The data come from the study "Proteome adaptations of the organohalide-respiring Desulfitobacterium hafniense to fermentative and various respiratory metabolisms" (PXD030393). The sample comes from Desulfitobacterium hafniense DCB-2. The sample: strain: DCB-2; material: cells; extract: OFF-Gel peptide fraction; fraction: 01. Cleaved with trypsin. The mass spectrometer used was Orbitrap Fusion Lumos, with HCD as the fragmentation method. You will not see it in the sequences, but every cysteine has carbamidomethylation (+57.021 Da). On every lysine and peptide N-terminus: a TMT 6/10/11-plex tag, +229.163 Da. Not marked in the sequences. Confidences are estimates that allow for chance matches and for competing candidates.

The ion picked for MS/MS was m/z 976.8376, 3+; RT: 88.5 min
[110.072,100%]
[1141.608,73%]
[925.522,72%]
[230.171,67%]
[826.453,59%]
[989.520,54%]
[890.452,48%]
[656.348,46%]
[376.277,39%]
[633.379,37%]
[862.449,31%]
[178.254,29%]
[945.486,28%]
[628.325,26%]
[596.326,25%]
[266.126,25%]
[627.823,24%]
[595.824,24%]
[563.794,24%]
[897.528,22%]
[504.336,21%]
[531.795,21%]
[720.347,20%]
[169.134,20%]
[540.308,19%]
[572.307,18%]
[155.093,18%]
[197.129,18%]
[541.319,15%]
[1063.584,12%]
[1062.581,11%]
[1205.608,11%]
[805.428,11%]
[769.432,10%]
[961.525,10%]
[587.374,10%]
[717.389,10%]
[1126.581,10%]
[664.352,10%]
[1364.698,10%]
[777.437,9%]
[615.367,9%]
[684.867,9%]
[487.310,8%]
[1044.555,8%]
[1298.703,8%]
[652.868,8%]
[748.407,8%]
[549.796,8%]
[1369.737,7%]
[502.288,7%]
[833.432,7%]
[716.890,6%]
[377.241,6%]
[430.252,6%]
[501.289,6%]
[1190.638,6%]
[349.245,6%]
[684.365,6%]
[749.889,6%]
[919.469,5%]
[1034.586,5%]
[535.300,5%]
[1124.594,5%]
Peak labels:
mz,ion
376.277,y1 +K
504.336,y2 +Q
633.379,y3 +E
748.407,y4 +D
805.428,y5 +G
862.449,y6 +G
1205.608,y9 +PVM[Oxidation]
720.347,b4
833.432,b5 +L
890.452,b6 +G
989.520,b7 +V
1126.581,b8 +H
563.794,b8^2+
627.823,b9^2+ +Q
684.365,b10^2+ +I
487.310,y2-17
615.367,y3-18
945.486,y7-64
1044.555,y8-64
1141.608,y9-64
541.319,b3-64
656.348,b4-64
769.432,b5-64
826.453,b6-64
925.522,b7-64
1062.581,b8-64
1190.638,b9-64
961.525,a7
110.072,imm H
230.171,tag ion
628.325,b9^2+ isotope
684.867,b10^2+ isotope
1063.584,b8-64 isotope
Interpretation: M[Oxidation]LDDLGVHQIEAGVPVM[Oxidation]GGDEQK
Chance of being right: 99%
Mods: oxidation on M1 and oxidation on M17
Chemical formula: C119[13C]8H208N30[15N]2O42S2
Matched intensity: 71%
Backbone bonds with an ion: 14 of 22
From protein: Homocitrate synthase (Dhaf_1522, B8FP49)
Protein's organism: Desulfitobacterium hafniense